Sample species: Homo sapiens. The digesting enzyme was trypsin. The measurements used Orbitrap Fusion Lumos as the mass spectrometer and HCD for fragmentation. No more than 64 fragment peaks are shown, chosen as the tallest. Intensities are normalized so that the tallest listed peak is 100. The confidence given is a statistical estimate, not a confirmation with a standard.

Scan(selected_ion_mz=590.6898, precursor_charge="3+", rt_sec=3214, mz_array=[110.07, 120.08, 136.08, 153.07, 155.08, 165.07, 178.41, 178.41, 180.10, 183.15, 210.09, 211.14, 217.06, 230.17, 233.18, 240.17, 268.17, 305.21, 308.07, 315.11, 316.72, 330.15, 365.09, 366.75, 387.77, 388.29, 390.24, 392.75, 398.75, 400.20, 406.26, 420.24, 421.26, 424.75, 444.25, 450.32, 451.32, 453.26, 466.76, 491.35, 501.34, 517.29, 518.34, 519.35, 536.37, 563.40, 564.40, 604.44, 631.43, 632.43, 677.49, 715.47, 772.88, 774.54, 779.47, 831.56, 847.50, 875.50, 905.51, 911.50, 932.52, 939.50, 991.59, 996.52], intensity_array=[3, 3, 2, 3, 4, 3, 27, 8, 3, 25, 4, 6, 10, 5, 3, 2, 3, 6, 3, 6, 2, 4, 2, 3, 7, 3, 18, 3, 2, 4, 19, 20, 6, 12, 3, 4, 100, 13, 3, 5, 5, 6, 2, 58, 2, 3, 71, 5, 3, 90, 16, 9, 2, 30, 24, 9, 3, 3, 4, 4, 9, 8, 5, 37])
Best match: [TMTpro]-TILM[Oxidation]C[Carbamidomethyl]GPLIK[TMTpro] - confident, 99%
Mass error: +2.0 ppm
Matched intensity: 74%
From protein: Proline-, glutamic acid- and leucine-rich protein 1 (PELP1, Q8IZL8)
Neutral mass: 1769.048 Da
Residues the ladder does not order: none
Fragment matches:
155.08 → int GP
183.15 → int PL-CO
211.14 → int PL
268.17 → int GPL
305.21 → cleaved tag
308.07 → int M[Oxidation]C[Carbamidomethyl]
315.11 → int C[Carbamidomethyl]GP
365.09 → int M[Oxidation]C[Carbamidomethyl]G
387.77 → y4++
406.26 → b1
451.32 → y1
491.35 → a2
501.34 → b2-H2O
519.35 → b2
564.40 → y2
604.44 → a3
632.43 → b3
677.49 → y3
715.47 → b4-CH4SO
774.54 → y4
779.47 → b4
831.56 → y5
875.50 → b5-CH4SO
911.50 → a5
932.52 → b6-CH4SO
939.50 → b5
991.59 → y6
996.52 → b6